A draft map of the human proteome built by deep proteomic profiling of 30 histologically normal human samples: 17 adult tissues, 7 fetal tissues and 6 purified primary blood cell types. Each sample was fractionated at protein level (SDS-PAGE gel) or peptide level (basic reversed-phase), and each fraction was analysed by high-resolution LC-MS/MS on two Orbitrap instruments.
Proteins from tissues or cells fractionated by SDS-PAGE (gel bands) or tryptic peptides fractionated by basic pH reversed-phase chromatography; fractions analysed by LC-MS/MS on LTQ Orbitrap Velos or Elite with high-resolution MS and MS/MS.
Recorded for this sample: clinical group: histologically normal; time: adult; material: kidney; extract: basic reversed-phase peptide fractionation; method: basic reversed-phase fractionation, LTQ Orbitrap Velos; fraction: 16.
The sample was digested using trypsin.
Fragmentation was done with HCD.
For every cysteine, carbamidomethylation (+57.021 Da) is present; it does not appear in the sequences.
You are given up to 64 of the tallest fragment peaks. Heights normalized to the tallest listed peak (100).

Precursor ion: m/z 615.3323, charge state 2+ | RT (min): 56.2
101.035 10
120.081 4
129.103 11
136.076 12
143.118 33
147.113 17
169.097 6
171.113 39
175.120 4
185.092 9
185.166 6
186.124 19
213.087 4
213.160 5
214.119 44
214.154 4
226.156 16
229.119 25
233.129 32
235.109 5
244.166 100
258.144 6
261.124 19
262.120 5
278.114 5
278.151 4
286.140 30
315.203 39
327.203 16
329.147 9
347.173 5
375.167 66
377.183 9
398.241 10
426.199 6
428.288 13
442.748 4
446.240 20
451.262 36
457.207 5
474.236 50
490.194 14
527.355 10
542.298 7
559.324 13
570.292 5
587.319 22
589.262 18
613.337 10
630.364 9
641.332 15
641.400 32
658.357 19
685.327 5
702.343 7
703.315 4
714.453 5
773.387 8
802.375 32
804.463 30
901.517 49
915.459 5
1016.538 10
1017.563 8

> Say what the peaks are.
y1 at 147.11, y2 at 244.17, y3 at 315.20, y4 at 428.29, y5 at 527.36, y6 at 641.40, y7 at 804.46, y8 at 901.52, y8^2 at 451.26, y9 at 1016.54, b1 at 101.04, b2 at 214.12, b3 at 329.15, b4 at 426.20, b5 at 589.26, b7 at 802.38, b8 at 915.46, y1-18 at 129.10, y2-18 at 226.16, y8-17^2 at 442.75, a2 at 186.12, AP internal at 169.10, DP-28 internal at 185.09, VL-28 internal at 185.17, DP internal at 213.09, VL internal at 213.16, LD internal at 229.12, PY-28 internal at 233.13, PY internal at 261.12, YN internal at 278.11, NVL internal at 327.20, PYN internal at 375.17, YNV internal at 377.18, NVLA internal at 398.24, PYNV internal at 474.24, DPYN internal at 490.19, PYNVL internal at 587.32, PYNVLA internal at 658.36, imm. Y at 136.08

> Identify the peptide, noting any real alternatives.
[Carbamyl]-GLDPYNVLAPK
Reliability: confident

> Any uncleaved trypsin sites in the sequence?
Missed sites: 0.

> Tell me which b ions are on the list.
b1, b2, b3, b4, b5, b7 and b8.